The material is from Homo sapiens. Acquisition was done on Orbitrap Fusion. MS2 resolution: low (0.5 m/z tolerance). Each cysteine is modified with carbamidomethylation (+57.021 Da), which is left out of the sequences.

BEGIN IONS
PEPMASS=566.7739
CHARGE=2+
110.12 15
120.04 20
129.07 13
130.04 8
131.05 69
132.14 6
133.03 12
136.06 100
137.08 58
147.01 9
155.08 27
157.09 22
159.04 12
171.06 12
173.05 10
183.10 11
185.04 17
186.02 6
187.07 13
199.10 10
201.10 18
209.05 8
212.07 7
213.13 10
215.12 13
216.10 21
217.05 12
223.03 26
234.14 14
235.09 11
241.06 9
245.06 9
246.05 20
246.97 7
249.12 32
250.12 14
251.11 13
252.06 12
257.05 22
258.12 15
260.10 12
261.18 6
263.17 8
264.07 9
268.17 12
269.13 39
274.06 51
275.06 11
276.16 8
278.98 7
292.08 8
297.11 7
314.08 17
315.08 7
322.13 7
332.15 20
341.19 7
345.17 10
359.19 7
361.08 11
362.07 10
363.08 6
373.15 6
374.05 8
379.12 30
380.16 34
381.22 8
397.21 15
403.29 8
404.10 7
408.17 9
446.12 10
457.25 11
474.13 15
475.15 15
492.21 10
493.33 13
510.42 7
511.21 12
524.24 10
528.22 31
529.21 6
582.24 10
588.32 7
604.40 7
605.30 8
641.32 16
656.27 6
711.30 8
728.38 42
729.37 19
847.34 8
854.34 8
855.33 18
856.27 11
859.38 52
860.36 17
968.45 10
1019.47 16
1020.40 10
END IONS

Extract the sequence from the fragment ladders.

The precursor is at m/z 566.7739, its charge is 2+, and its neutral mass is 1131.533 Da.

Series: y; read from: C-terminus; start: water plus a proton (19.018):
y ion 155.08: +136.06 = a gap, left open
y ion 269.13: +114.05 = N
y ion 397.21: +128.08 = K/Q
y ion 528.22: +131.01 = M
y ion 641.32: +113.10 = L/I
y ion 728.38: +87.06 = S
y ion 859.38: +131.00 = M
y ion 1019.47: +160.09 = C(+57.02)
What remains between the final y ion and the whole peptide (MH+)? 113.07 = L/I

b series, reading in from the N-terminus, initial value a proton (1.007):
b2 274.06: +273.05 = a mass that would fit C(+57.02) + L/I, or S + W
b4 492.21: +218.15 = a mass that would fit A + F, or A + M(+15.99), or M + S
b5 605.30: +113.09 = L/I

That gives LCMSLM(K/Q)N[136.06]; these steps do not settle the rest. Leu and Ile weigh the same, so both are written L.

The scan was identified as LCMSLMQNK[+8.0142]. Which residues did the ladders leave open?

The gap of 136.06 is K[+8.0142], calculated 136.109.
Peptide mass: 1131.533 Da (calculated).

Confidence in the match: 99%
Peaks accounted for: {"y1": 155.08, "y2": 269.13, "y3": 397.21, "y4": 528.22, "y5": 641.32, "y6": 728.38, "y7": 859.38, "y8": 1019.47, "b2": 274.06, "b4": 492.21, "b5": 605.30, "y3-NH3": 380.16, "y4-NH3": 511.21, "y6-NH3": 711.30, "b4-H2O": 474.13, "b7-NH3": 847.34, "a2": 246.05, "y3-NH3+i": 381.22, "y4+i": 529.21, "y6+i": 729.37, "y7+i": 860.36, "y8+i": 1020.40}